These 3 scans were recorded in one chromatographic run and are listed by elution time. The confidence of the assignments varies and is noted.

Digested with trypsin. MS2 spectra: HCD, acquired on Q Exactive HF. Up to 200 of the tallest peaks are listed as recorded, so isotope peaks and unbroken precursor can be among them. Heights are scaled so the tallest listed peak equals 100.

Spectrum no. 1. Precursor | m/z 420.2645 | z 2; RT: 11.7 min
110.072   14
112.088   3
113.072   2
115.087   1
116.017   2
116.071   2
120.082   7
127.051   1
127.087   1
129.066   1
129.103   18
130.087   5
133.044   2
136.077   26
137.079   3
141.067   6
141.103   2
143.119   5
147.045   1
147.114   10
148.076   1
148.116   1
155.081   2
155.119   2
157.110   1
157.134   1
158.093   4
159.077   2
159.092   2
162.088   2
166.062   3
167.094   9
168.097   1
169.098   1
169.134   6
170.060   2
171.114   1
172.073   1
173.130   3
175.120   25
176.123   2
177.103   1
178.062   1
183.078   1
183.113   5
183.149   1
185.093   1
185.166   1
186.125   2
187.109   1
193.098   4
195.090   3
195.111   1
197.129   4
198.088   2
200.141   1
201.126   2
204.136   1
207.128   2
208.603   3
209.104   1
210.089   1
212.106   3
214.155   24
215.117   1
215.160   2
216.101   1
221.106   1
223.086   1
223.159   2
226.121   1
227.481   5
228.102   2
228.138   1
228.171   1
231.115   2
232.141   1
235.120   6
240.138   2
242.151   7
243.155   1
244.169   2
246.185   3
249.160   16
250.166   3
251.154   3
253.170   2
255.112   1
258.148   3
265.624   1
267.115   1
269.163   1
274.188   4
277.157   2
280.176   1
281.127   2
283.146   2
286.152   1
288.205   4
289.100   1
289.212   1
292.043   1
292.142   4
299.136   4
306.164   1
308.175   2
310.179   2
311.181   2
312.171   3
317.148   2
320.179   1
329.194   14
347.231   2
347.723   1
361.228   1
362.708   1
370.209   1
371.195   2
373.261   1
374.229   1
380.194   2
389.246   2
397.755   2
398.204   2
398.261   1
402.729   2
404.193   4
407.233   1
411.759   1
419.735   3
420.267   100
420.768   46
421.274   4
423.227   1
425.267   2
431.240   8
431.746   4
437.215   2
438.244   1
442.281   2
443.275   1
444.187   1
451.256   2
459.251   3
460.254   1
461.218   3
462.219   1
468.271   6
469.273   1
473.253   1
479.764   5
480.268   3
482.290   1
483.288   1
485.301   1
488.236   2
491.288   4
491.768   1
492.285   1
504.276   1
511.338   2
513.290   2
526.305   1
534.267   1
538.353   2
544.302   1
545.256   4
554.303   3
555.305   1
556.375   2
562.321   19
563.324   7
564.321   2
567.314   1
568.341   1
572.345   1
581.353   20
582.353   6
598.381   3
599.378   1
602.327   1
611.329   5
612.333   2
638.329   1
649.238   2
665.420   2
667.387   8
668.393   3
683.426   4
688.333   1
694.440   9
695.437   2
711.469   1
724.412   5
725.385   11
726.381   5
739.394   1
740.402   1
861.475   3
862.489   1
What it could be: unassigned

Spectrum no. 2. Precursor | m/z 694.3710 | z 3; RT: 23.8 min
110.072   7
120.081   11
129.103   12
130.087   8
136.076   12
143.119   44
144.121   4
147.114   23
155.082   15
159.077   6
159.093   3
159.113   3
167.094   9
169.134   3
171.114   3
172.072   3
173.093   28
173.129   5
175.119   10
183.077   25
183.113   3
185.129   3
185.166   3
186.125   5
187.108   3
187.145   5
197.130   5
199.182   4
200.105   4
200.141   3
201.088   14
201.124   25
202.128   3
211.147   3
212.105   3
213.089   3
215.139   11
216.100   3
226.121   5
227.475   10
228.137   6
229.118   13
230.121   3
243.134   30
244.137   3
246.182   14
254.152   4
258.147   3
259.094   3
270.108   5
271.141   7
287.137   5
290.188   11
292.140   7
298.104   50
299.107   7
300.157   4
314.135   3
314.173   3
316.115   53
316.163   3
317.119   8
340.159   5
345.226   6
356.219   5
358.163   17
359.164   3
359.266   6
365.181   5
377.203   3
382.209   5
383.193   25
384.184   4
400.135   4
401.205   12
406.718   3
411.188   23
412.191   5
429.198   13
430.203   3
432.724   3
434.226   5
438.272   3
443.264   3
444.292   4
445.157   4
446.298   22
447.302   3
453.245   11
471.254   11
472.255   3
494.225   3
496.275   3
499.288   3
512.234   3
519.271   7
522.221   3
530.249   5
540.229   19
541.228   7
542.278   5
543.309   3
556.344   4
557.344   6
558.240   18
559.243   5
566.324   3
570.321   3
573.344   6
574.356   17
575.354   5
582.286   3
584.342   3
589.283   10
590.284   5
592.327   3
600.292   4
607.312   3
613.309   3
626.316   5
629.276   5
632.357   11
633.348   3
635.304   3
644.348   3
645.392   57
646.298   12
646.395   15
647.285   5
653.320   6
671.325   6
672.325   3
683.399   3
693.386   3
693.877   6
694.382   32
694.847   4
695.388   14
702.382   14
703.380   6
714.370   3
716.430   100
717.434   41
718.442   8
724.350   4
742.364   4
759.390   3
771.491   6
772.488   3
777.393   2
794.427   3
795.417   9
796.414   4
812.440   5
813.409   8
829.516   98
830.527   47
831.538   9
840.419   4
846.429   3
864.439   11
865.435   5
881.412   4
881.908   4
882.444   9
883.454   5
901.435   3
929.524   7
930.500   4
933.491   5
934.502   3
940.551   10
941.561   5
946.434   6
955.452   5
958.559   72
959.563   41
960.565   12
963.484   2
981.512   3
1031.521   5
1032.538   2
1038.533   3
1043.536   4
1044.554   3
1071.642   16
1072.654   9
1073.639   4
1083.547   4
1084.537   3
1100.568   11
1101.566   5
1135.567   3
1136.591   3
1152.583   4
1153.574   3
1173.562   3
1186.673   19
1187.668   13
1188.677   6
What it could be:
  H(cam)PNILYSVGNVQEEVGLR 0.25
  (cam)-HPNILYSVGNVQEEVGLR 0.15
  none of these 0.60
Too few site-determining ions to place the modification firmly.
Explained peaks, taking the likeliest candidate: imm. H = 110.072 | imm. Y = 136.076 | a1 = 167.094 | y1 = 175.119 | b2 = 292.140 | y3 = 345.226 | y7-H2O^2 = 406.718 | b7-H2O^2 = 432.724 | y4 = 444.292 | b4 = 519.271 | y10-NH3^2 = 542.278 | y5 = 573.344 | b11^2 = 626.316 | b5 = 632.357 | y6 = 702.382 | y6 13C = 703.380 | b6-H2O = 777.393 | b6 = 795.417 | b6 13C = 796.414 | y7-H2O = 812.440 | y7-NH3 = 813.409 | b7-H2O = 864.439 | b7-H2O 13C = 865.435 | b7 = 882.444 | b7 13C = 883.454 | y8 = 929.524 | b8 = 981.512 | b9 = 1038.533 | y9 = 1043.536 | y10-NH3 = 1083.547 | y10 = 1100.568 | y10 13C = 1101.566 | b10-NH3 = 1135.567 | b10 = 1152.583

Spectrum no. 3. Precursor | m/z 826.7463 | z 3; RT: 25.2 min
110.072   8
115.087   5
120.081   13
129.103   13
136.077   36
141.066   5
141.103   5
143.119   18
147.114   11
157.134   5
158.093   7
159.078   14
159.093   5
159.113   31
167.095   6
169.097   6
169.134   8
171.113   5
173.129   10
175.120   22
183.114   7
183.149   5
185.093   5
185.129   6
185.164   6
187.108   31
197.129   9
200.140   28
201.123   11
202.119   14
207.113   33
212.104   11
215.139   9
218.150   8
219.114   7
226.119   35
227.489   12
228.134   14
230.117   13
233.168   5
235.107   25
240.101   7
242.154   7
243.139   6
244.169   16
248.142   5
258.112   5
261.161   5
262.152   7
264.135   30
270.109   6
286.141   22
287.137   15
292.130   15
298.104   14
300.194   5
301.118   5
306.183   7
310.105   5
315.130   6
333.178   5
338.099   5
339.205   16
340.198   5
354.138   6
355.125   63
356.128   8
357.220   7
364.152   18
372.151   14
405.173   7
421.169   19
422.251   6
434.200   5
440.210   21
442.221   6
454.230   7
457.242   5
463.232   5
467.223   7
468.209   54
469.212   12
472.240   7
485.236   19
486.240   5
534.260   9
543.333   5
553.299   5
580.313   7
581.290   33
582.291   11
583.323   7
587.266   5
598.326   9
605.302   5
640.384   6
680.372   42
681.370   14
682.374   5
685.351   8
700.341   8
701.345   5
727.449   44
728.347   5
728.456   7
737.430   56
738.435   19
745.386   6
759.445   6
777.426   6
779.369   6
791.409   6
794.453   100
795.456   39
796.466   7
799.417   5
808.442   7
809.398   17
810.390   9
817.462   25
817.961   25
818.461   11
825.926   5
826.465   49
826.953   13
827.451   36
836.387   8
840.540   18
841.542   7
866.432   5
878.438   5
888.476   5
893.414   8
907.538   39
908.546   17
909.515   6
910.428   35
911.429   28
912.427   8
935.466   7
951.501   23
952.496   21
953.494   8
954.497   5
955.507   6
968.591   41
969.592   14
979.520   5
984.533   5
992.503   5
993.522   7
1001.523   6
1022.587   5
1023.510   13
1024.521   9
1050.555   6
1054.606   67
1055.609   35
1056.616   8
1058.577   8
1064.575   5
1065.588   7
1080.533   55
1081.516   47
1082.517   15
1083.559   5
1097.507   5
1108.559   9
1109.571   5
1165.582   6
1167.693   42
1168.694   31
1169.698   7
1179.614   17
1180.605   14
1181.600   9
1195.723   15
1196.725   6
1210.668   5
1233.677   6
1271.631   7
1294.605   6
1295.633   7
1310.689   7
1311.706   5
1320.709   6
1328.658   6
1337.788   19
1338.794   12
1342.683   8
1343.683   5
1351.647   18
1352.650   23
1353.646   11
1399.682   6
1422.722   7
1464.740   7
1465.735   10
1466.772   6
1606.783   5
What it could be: unidentified